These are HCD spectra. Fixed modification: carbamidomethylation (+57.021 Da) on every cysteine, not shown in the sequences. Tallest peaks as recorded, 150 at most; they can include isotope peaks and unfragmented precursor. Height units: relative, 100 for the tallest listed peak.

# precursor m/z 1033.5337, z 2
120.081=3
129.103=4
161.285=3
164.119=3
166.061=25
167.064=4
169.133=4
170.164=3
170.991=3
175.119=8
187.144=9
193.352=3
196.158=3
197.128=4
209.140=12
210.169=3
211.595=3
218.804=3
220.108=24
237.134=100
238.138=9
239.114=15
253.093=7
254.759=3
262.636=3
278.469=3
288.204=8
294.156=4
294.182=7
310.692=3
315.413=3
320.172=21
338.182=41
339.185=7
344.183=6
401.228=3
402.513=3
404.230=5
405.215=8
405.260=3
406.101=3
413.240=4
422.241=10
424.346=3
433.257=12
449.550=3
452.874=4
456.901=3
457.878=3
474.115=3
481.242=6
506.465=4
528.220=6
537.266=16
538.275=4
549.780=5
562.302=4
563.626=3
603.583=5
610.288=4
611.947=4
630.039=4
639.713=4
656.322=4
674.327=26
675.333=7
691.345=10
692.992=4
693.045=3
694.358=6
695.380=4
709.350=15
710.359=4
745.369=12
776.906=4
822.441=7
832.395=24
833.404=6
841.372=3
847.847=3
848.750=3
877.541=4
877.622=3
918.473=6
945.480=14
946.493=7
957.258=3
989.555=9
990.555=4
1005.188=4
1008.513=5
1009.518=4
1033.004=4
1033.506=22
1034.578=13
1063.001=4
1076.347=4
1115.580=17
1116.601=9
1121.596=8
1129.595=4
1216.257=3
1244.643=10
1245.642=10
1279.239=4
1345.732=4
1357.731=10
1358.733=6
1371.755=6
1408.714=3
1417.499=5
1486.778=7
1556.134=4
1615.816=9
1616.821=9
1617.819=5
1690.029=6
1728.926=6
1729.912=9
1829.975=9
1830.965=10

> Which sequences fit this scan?
VHTIEEIEGLISAHDQFK (confidence 0.99)

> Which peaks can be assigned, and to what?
{"294.182": "y2+", "422.241": "y3+", "537.266": "y4+", "674.327": "y5+", "745.369": "y6+", "832.395": "y7+", "945.480": "y8+", "1115.580": "y10+", "1244.643": "y11+", "1357.731": "y12+", "1486.778": "y13+", "1615.816": "y14+", "237.134": "b2+", "338.182": "b3+", "709.350": "b6+", "822.441": "b7+", "1008.513": "b9+", "1121.596": "b10+", "129.103": "y1-H2O+", "404.230": "y3-H2O+", "405.215": "y3-NH3+", "656.322": "y5-H2O+", "549.780": "y10-NH3++", "320.172": "b3-H2O+", "433.257": "b4-H2O+", "562.302": "b5-H2O+", "691.345": "b6-H2O+", "209.140": "a2+", "239.114": "int HT", "253.093": "int HD", "344.183": "int TIE", "413.240": "int IEGL", "481.242": "int HTIE", "528.220": "int HDQF", "120.081": "immonium F", "238.138": "b2+ isotope", "339.185": "b3+ isotope", "538.275": "y4+ isotope", "675.333": "y5+ isotope", "710.359": "b6+ isotope", "833.404": "y7+ isotope", "1009.518": "b9+ isotope", "1245.642": "y11+ isotope", "1358.733": "y12+ isotope", "1616.821": "y14+ isotope", "1617.819": "y14+ 2nd isotope"}

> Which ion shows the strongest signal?
The ion observed at m/z 237.134 is b2+. It represents the first 2 residues (VH), charge 1+.

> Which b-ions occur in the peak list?
b2, b3, b6, b7, b9 and b10.

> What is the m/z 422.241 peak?
The peak at m/z 422.241 is y3+: the last 3 residues (QFK), charge 1+.

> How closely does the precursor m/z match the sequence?
The theoretical value, m/z 1033.5313, yields a relative error of +2.3 ppm.